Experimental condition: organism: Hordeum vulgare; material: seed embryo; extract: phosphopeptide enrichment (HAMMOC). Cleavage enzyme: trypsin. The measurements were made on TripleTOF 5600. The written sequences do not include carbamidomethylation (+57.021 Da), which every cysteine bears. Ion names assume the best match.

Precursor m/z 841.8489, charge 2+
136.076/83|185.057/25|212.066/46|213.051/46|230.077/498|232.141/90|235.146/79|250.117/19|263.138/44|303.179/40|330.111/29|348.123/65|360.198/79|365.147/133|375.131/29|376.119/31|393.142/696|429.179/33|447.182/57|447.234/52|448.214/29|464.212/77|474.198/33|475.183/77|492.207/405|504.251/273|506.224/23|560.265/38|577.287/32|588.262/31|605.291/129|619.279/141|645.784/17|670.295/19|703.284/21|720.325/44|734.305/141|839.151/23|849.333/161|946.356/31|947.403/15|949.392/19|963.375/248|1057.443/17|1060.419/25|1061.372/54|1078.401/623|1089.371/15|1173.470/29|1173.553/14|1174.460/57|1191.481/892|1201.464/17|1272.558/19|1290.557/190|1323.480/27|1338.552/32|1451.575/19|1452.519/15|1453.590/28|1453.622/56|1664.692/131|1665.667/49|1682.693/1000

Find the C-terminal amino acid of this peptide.
R (arginine).

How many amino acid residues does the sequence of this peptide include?
The peptide is 16 residues long.

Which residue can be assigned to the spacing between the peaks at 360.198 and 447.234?
With a residue mass of 87.032, serine (S) matches the gap of 87.036.

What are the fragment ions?
232.14 is y2 +GR, 303.18 is y3 +A, 360.20 is y4 +G, 447.23 is y5 +S, 504.25 is y6 +G, 619.28 is y7 +D, 734.31 is y8 +D, 849.33 is y9 +D, 963.38 is y10 +N, 1078.40 is y11 +D, 1191.48 is y12 +L, 1290.56 is y13 +V, 645.78 is y13^2+, 1453.62 is y14 +Y, 230.08 is b2 +DN, 393.14 is b3 +Y, 492.21 is b4 +V, 605.29 is b5 +L, 720.33 is b6 +D, 949.39 is b8 +ND, 1323.48 is b12, 1451.58 is b14 +GA, 946.36 is y10-NH3, 1061.37 is y11-NH3, 1173.47 is y12-H2O, 1174.46 is y12-NH3, 1272.56 is y13-H2O, 212.07 is b2-H2O, 213.05 is b2-NH3, 375.13 is b3-H2O, 376.12 is b3-NH3, 474.20 is b4-H2O, 475.18 is b4-NH3, 588.26 is b5-NH3, 703.28 is b6-NH3, 365.15 is a3, 464.21 is a4, 1682.69 is p, 235.15 is int(YV-CO), 263.14 is int(YV), 136.08 is Imm-Y

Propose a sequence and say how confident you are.
1) DNYVLDNDDDGSGAGR, 99%

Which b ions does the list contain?
b2, b3, b4, b5, b6, b8, b12 and b14.

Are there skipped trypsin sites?
No site was missed.

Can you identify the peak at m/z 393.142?
At m/z 393.142 the ion is b3, which denotes the first 3 residues (DNY), charge 1+.